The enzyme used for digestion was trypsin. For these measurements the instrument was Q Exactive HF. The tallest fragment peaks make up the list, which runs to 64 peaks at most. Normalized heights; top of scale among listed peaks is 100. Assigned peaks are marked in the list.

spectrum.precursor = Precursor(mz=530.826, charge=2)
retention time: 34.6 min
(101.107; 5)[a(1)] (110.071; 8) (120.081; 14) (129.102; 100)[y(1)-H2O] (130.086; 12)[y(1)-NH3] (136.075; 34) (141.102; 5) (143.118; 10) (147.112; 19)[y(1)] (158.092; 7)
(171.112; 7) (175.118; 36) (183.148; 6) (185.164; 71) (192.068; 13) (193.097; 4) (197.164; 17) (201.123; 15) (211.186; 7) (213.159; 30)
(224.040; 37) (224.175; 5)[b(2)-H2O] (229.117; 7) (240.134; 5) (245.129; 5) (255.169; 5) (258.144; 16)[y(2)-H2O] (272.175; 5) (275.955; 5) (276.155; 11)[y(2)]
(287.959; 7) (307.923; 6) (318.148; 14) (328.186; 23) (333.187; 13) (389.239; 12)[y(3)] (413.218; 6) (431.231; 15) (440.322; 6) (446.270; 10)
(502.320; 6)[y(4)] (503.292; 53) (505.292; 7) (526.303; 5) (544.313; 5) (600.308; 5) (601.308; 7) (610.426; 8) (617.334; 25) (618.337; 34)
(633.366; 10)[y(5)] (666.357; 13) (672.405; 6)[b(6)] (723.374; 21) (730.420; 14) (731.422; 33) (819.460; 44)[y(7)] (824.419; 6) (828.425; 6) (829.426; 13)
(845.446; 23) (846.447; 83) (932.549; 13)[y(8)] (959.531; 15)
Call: KISVMLLEK
ID confidence: 90%
PTMs: none; Elemental formula: C48H89N11O13S; Share of listed intensity explained: 24%; Bonds covered: 7 of 8; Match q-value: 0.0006; Observed mass: 1059.637 Da; Order not fixed by the main ion series: S3-V4
Likely co-fragmented peptide: KVLVIGASTGYGLASR/3 at m/z 531.31, with y(1) at 175.118, y(3) at 333.187, b(4) at 440.322, y(4) at 446.270, y(5) at 503.292, b(6) at 610.426, y(6) at 666.357, y(7) at 723.374, y(8) at 824.419